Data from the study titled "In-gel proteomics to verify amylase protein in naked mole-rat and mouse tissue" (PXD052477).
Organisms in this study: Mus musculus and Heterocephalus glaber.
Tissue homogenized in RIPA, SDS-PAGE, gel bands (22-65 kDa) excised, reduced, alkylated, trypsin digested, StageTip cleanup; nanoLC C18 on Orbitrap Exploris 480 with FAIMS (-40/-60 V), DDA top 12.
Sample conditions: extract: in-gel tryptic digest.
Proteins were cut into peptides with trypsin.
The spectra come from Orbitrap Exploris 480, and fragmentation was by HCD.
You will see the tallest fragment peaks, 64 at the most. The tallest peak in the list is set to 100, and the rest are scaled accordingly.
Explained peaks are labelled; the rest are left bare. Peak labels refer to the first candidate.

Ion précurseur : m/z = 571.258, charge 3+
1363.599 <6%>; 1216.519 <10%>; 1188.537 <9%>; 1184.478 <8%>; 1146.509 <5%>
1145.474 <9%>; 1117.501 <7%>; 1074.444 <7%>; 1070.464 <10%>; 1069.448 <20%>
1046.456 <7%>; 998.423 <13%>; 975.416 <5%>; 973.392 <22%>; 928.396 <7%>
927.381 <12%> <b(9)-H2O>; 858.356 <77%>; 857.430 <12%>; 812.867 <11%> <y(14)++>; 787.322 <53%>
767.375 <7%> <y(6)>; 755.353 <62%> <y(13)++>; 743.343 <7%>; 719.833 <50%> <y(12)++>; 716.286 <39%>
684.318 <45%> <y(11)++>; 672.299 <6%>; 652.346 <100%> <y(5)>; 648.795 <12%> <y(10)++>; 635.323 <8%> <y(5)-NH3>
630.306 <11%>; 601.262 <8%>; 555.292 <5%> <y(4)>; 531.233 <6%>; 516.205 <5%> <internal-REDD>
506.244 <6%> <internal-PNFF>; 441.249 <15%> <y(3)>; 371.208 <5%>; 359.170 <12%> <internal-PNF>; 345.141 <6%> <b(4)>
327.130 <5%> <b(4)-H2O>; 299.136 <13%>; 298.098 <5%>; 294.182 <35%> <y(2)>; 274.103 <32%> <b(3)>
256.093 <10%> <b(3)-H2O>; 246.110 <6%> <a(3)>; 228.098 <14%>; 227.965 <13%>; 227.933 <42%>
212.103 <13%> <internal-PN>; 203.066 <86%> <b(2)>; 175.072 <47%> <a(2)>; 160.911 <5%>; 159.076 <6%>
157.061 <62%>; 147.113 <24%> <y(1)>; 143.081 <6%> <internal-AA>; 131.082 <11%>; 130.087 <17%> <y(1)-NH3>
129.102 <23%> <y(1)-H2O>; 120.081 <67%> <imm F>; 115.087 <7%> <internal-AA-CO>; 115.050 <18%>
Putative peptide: SDAAAEREDDPNFFK
Conf.: 0.99
Molecular formula: C73H106N20O28 | Theoretical neutral mass: 1710.7485 Da | Matched intensity: 57% | Bond coverage: 11 of 14 | Precursor neutral mass: 1710.752 Da | Termini: one end was not made by the enzyme | Order not fixed by the main ion series: E6-D9